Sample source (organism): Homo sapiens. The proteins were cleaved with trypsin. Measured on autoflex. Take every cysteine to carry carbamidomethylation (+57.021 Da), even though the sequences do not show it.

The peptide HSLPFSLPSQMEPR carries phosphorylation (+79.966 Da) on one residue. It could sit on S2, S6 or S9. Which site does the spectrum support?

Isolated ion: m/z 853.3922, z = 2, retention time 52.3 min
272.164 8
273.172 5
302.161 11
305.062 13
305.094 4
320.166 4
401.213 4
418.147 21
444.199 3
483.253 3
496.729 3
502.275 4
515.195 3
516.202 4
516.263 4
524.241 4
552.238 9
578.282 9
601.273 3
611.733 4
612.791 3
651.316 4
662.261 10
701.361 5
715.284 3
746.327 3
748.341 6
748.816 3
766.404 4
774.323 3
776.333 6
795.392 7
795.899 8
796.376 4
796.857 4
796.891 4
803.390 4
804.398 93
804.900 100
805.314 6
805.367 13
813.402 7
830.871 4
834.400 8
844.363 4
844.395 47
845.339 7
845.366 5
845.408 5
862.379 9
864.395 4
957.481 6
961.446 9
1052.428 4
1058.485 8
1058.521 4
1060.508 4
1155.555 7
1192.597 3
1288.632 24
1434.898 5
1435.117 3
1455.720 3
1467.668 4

HS[Phospho]LPFSLPSQMEPR, with S2 as the site. Ion evidence (b2 at 305.062, b3 at 418.147 and y11 at 1288.632) fits S2, not S6. Checked against b2 at 305.062, b3 at 418.147 and y11 at 1288.632: S2 fits, no fit for S9.

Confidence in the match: 99%
Fragment ions: b2 (305.06) | b3-98 (320.17) | y3 (401.21) | b3 (418.15) | b4 (515.20) | b6-98 (651.32) | b5 (662.26) | y12^2+ (701.36) | parent-98^2+ (804.40) | parent-98^2+ isotope (804.90) | b7-18 (844.36) | y7 (844.40) | b7 (862.38) | y8 (957.48) | y11 (1288.63)